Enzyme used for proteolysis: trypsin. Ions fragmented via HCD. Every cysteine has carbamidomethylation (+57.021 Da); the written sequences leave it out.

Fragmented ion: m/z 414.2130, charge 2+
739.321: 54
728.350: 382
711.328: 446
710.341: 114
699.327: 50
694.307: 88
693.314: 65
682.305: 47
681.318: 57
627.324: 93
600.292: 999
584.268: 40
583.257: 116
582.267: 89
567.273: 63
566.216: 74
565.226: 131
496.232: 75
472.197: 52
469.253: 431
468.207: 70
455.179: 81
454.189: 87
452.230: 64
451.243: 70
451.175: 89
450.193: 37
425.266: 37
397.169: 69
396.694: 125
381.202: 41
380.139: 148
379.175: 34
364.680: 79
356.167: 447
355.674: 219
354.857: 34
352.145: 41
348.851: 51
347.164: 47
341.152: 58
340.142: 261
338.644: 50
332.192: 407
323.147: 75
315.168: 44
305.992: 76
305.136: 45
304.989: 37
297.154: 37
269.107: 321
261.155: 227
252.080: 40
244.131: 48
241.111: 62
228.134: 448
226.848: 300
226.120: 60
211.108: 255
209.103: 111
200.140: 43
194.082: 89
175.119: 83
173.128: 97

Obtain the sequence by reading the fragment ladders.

The precursor sits at m/z 414.2130 with charge 2+, so the neutral mass is 826.411 Da.

y series, C-terminal end first, starting from the mass of water plus a proton (19.018):
y2 261.155: +242.137 = a gap that fits E + L/I, or K + N (order open)
y3 332.192: +71.037 = A
y4 469.253: +137.061 = H
y5 600.292: +131.039 = M
y6 728.350: +128.058 = Q
Taking the last y ion from MH+ leaves 99.07 = V

Stepping through the b ions from the N-terminus, beginning from a proton (1.007):
b2 228.134: +227.127 = a gap that fits A + R, or L/I + N, or Q + V (order open)
b4 496.232: +268.098 = a gap that fits H + M (order open)
b5 567.273: +71.041 = A
b6 681.318: +114.045 = N
Going from the last b ion to the whole peptide (MH+ minus water): 128.09 = K

The matched peptide reads VQMHANK and has a calculated mass of 826.412 Da.

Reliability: very strong
Identified fragments: 261.155 = y(2); 332.192 = y(3); 469.253 = y(4); 600.292 = y(5); 728.350 = y(6); 364.680 = y(6)²⁺; 228.134 = b(2); 496.232 = b(4); 567.273 = b(5); 681.318 = b(6); 244.131 = y(2)-NH3; 315.168 = y(3)-NH3; 451.243 = y(4)-H2O; 452.230 = y(4)-NH3; 711.328 = y(6)-NH3; 356.167 = y(6)-NH3²⁺; 211.108 = b(2)-NH3; 200.140 = a(2); 209.103 = internal HA; 241.111 = internal MH-CO; 269.107 = internal MH; 323.147 = internal HAN; 340.142 = internal MHA; 454.189 = internal MHAN